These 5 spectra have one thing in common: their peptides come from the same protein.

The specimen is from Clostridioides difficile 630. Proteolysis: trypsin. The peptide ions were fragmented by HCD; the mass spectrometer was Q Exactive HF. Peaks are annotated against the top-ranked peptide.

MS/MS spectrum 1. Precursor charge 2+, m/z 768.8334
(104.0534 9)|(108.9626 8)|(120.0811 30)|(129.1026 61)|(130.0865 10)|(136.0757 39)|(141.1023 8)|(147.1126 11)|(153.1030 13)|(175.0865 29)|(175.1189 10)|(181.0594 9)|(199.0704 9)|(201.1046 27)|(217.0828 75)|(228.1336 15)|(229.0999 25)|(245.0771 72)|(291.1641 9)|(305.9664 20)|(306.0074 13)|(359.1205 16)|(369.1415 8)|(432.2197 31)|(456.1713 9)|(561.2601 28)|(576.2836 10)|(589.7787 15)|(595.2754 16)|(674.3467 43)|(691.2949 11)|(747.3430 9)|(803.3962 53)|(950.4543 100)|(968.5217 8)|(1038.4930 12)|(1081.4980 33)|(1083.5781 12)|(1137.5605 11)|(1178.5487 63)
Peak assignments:
147.11  y(1)
432.22  y(4)
561.26  y(5)
674.35  y(6)
803.40  y(7)
950.45  y(8)
1081.50  y(9)
1178.55  y(10)
589.78  y(10)^2
245.08  b(2)
359.12  b(3)
456.17  b(4)
129.10  y(1)-H2O
130.09  y(1)-NH3
217.08  a(2)
201.10  internal PM-CO
229.10  internal PM
747.34  internal PMFELE
104.05  immonium M
120.08  immonium F
Match: DENPMFELENGNK
Conf.: 99%

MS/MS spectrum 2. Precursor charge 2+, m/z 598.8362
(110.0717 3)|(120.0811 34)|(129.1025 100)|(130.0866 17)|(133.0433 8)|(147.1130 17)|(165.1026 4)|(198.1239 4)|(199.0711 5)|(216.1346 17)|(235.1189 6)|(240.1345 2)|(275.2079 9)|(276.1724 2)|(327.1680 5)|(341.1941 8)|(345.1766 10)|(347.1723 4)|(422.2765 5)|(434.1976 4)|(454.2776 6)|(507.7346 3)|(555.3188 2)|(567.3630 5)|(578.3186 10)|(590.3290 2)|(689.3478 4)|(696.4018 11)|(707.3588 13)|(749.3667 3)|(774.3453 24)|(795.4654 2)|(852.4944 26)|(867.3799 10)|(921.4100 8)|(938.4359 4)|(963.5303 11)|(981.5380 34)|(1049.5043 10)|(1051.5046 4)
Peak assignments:
147.11  y(1)
341.19  y(2)
454.28  y(3)
567.36  y(4)
696.40  y(5)
795.47  y(6)
852.49  y(7)
981.54  y(8)
555.32  y(9)^2
216.13  b(2)
345.18  b(3)
129.10  y(1)-H2O
130.09  y(1)-NH3
963.53  y(8)-H2O
198.12  b(2)-H2O
327.17  b(3)-H2O
590.33  parent-NH3^2
110.07  immonium H
Match: SKEGVEILH(cam)K
Conf.: 90%

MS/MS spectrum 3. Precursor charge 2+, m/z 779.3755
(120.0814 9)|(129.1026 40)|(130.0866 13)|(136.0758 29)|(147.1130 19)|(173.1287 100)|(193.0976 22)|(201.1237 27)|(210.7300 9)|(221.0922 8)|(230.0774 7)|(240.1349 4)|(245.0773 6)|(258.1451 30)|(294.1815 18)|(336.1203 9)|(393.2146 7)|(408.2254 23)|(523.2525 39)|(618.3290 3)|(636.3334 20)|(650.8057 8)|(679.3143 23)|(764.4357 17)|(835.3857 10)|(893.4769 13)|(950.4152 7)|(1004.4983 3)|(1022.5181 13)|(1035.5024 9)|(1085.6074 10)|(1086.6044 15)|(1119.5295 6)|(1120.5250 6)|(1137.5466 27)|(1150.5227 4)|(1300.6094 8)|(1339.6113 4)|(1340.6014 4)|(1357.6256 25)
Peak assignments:
147.11  y(1)
294.18  y(2)
408.23  y(3)
523.25  y(4)
636.33  y(5)
764.44  y(6)
893.48  y(7)
1022.52  y(8)
1137.55  y(9)
1300.61  y(10)
650.81  y(10)^2
1357.63  y(11)
679.31  y(11)^2
201.12  b(2)
258.15  b(3)
1035.50  b(9)
1150.52  b(10)
129.10  y(1)-H2O
130.09  y(1)-NH3
1004.50  y(8)-H2O
1119.53  y(9)-H2O
1120.53  y(9)-NH3
1339.61  y(11)-H2O
1340.60  y(11)-NH3
240.13  b(3)-H2O
173.13  a(2)
193.10  internal GY-CO
221.09  internal GY
230.08  internal N(deam)N
245.08  internal DE
336.12  internal GYD
120.08  immonium F
136.08  immonium Y
Match: SLGYDEEKIN(deam)NFK
Conf.: 98%

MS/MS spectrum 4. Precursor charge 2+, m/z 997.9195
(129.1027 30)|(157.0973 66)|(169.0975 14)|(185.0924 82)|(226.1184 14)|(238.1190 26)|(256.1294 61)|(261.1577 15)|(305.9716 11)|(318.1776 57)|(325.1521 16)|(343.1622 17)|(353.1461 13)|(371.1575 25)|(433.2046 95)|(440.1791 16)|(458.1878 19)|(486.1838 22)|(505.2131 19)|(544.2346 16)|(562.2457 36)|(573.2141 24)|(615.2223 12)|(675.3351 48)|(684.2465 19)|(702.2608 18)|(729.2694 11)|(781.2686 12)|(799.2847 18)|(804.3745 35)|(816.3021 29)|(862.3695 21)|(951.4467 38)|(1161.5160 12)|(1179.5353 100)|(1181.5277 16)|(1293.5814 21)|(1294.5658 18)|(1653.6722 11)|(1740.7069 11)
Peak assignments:
261.16  y(2)
318.18  y(3)
433.20  y(4)
562.25  y(5)
675.34  y(6)
804.37  y(7)
951.45  y(8)
1179.54  y(10)
1293.58  y(11)
185.09  b(2)
256.13  b(3)
343.16  b(4)
458.19  b(5)
573.21  b(6)
702.26  b(7)
816.30  b(8)
129.10  y(1)-H2O
544.23  y(5)-H2O
1161.52  y(10)-H2O
238.12  b(3)-H2O
325.15  b(4)-H2O
440.18  b(5)-H2O
684.25  b(7)-H2O
157.10  a(2)
169.10  internal PA
371.16  internal PASD
486.18  internal PASDD
505.21  internal PMFE
615.22  internal PASDDE
Match: SPASDDENPMFELEN(deam)GNK
Conf.: 99%

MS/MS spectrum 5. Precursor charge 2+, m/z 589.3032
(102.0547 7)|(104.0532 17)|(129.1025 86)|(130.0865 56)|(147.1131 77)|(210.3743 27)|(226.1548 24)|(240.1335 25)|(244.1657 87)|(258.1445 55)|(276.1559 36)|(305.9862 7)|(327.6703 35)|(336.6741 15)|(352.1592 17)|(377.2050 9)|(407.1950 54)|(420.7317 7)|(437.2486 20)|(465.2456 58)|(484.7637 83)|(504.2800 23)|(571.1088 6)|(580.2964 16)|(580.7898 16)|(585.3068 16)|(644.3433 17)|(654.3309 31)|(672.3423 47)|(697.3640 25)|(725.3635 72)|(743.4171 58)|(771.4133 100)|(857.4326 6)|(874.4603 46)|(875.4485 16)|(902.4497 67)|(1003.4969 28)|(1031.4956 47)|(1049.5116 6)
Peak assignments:
147.11  y(1)
276.16  y(2)
407.20  y(3)
585.31  b(6)
672.34  b(7)
336.67  b(7)^2
771.41  b(8)
902.45  b(9)
1031.50  b(10)
129.10  y(1)-H2O
130.09  y(1)-NH3
258.14  y(2)-H2O
1003.50  y(10)-H2O
654.33  b(7)-H2O
327.67  b(7)-H2O^2
377.21  b(8)-H2O^2
644.34  a(7)
743.42  a(8)
874.46  a(9)
580.30  parent-H2O^2
580.79  parent-NH3^2
102.05  immonium E
104.05  immonium M
Match: RGGVSQSVMEK
Conf.: 99%

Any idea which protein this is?
(R)-2-hydroxy-4-methylpentanoate CoA-transferase (hadA, Q5U921).

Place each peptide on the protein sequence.
SPASDDENPMFELENGNK (51-68), DENPMFELENGNK (56-68), SKEGVEILHK (77-86), RGGVSQSVMEK (148-158), SLGYDEEKINNFK (380-392).

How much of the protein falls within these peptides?
52 of the 399 residues, or 13%.